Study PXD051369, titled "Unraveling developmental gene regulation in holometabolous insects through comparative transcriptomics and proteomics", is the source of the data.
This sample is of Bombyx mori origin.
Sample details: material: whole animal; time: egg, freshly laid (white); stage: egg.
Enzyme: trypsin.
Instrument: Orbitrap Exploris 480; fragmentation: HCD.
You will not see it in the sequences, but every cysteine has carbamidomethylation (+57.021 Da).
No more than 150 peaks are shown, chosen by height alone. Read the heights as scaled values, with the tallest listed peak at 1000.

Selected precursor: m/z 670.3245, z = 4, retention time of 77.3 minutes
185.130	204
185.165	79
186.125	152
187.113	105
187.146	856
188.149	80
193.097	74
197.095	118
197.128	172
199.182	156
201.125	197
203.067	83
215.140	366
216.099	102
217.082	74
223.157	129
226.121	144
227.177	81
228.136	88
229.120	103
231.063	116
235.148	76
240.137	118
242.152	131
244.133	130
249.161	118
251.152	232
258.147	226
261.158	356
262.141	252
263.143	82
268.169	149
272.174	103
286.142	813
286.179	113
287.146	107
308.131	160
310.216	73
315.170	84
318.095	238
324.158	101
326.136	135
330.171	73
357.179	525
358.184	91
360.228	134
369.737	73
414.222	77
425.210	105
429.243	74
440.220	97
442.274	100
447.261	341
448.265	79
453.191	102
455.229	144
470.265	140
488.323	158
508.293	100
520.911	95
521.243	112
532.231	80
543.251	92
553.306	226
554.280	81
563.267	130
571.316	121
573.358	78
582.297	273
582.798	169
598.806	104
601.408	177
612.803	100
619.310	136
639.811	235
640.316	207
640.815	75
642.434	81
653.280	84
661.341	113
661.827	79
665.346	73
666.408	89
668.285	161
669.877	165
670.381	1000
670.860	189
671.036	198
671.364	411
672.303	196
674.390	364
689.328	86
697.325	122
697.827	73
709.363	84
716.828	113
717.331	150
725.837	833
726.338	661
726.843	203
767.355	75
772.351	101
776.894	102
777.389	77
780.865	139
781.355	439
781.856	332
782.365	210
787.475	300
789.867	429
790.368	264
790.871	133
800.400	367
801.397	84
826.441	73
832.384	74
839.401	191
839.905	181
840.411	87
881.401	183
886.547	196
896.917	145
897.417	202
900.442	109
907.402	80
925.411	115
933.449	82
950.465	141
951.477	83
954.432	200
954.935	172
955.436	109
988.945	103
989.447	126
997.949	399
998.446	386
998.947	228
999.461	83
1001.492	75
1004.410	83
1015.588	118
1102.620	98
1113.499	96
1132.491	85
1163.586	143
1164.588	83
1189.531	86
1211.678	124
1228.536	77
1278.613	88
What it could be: {"DGLALTLSN(+0.98)DVQGDDGRPAYGDGKDK": "secure"}
Mods: deamidation on N9
Theoretical neutral mass: 2677.2467 Da
Mass error: +8.3 ppm
Matched intensity: 46%
Backbone bonds with an ion: 17 of 25
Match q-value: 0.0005
Observed mass: 2677.269 Da
Residues whose order the peaks leave open: D1-L3, G16-R17, P18-Y20, G21-D22, G23-K24, D25-K26
Marked peaks: 262.141 y2 +DK, 447.261 y4 +GK, 619.310 y6 +GD, 950.465 y9 +PAY, 1163.586 y11 +GR, 582.297 y11 2+, 1278.613 y12 +D, 639.811 y12 2+, 697.325 y13 2+ +D, 725.837 y14 2+ +G, 789.867 y15 2+ +Q, 839.401 y16 2+ +V, 896.917 y17 2+ +D, 954.432 y18 2+ +N(+0.98), 997.949 y19 2+ +S, 286.142 b3 +DGL, 357.179 b4 +A, 470.265 b5 +L, 571.316 b6 +T, 1001.492 b10, 244.133 y2-H2O, 716.828 y14-H2O 2+, 717.331 y14-NH3 2+, 780.865 y15-H2O 2+, 781.355 y15-NH3 2+, 988.945 y19-H2O 2+, 553.306 b6-H2O, 258.147 a3, 242.152 GLA internal, 268.169 ALT-H2O internal, 286.179 ALT internal, 318.095 SN(+0.98)D internal, 263.143 y2 iso1, 287.146 b3 iso1, 358.184 b4 iso1, 448.265 y4 iso1, 582.798 y11 2+ iso1, 640.316 y12 2+ iso1, 640.815 y12 2+ iso2, 697.827 y13 2+ iso1, 726.338 y14 2+ iso1, 726.843 y14 2+ iso2, 781.856 y15-NH3 2+ iso1, 790.368 y15 2+ iso1, 790.871 y15 2+ iso2, 839.905 y16 2+ iso1, 840.411 y16 2+ iso2, 897.417 y17 2+ iso1, 951.477 y9 iso1, 954.935 y18 2+ iso1, 955.436 y18 2+ iso2, 989.447 y19-H2O 2+ iso1, 998.446 y19 2+ iso1, 998.947 y19 2+ iso2, 1164.588 y11 iso1